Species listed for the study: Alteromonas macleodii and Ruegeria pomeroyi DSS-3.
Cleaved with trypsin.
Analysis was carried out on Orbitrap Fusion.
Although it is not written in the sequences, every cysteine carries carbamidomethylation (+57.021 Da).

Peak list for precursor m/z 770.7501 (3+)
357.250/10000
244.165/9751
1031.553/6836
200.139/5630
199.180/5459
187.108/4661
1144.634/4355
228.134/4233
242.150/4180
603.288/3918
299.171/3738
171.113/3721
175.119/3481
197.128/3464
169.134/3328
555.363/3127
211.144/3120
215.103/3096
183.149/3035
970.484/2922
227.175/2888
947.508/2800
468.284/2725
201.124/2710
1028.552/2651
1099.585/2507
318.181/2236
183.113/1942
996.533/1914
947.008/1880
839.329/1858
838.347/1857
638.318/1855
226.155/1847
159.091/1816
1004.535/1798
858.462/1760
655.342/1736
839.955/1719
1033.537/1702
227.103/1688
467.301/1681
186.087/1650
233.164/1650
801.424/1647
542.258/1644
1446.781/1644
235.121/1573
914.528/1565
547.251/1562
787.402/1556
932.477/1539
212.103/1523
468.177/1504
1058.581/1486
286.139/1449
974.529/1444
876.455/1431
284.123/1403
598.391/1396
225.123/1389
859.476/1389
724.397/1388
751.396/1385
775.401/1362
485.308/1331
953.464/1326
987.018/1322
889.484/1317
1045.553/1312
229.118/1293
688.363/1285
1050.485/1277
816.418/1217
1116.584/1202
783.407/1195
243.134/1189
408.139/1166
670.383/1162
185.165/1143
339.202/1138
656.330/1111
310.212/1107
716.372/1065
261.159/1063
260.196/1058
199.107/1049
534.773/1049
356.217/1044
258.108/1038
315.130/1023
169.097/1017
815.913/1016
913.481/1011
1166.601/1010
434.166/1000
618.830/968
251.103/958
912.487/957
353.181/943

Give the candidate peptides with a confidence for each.
NLGQELLSDPVIGDNFIQPLK (99%)

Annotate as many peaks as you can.
| m/z | ion |
|---|---|
| 260.196 | y2+ |
| 357.250 | y3+ |
| 485.308 | y4+ |
| 598.391 | y5+ |
| 974.529 | y8+ |
| 1031.553 | y9+ |
| 1144.634 | y10+ |
| 228.134 | b2+ |
| 542.258 | b5+ |
| 655.342 | b6+ |
| 970.484 | b9+ |
| 1166.601 | b11+ |
| 467.301 | y4-H2O+ |
| 468.284 | y4-NH3+ |
| 1004.535 | y18-H2O++ |
| 1033.537 | y19-NH3++ |
| 638.318 | b6-NH3+ |
| 751.396 | b7-NH3+ |
| 953.464 | b9-NH3+ |
| 200.139 | a2+ |
| 286.139 | internal IGD |
| 299.171 | internal LGQ |
| 310.212 | internal PVI |
| 315.130 | internal GQE |
| 339.202 | internal IQP |
| 356.217 | internal ELL |
| 434.166 | internal GDNF |
Probable second peptide in the scan: VAFLGDMKELGPEELPLHAGLAALPAMER, 4+, precursor 769.66. Ions: b2+ 171.113, y1+ 175.119, b3+ 318.181, y5+ 603.288, y6+ 716.372, y10+ 1028.552, y11+ 1099.585, y14+ 1446.781